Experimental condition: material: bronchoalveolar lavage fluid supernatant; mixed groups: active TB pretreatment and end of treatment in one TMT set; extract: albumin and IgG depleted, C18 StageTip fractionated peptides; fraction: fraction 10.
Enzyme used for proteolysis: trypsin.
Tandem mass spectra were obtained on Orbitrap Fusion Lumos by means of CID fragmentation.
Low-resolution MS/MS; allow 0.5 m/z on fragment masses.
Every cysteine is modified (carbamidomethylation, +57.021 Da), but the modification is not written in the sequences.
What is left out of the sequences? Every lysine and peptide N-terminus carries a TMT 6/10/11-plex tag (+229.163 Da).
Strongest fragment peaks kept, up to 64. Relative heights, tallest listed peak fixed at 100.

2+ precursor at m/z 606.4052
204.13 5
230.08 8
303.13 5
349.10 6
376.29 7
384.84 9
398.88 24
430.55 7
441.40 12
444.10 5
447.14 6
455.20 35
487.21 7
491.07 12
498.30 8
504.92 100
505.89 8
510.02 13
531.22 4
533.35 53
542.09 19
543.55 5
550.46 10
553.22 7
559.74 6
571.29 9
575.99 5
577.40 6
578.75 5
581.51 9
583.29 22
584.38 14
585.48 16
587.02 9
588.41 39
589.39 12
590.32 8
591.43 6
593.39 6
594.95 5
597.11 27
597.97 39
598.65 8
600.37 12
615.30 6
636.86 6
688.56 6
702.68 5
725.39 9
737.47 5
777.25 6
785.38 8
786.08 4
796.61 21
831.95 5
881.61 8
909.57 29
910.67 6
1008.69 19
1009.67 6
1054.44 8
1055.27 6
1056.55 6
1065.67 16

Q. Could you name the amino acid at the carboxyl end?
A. Glutamine, written Q.

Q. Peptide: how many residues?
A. 9 residues.

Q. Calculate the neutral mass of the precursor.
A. Multiplying (m/z − 1.00728) by 2 gives a neutral mass of 1210.796 Da.

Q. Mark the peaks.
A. 204.13 is y2 | 303.13 is y3 | 487.21 is y5 | 600.37 is y6 | 725.39 is b4 | 796.61 is b5 | 398.88 is b5^2 | 909.57 is b6 | 455.20 is b6^2 | 1008.69 is b7 | 504.92 is b7^2 | 1065.67 is b8 | 533.35 is b8^2 | 583.29 is y6-17 | 881.61 is a6 | 910.67 is b6 isotope | 1009.67 is b7 isotope

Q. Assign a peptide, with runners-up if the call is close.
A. RLLLAIVGQ
Estimated probability: 95%

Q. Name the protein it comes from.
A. Annexin A7 (ANXA7, P20073), residues 480 to 488.

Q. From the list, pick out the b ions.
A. b4, b5, b6, b7 and b8.

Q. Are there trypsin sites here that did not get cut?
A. Missed cleavage count: 1; located after R1.

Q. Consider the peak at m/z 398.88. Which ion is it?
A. m/z 398.88 is labelled b5^2, which refers to the first 5 residues (RLLLA), charge 2+.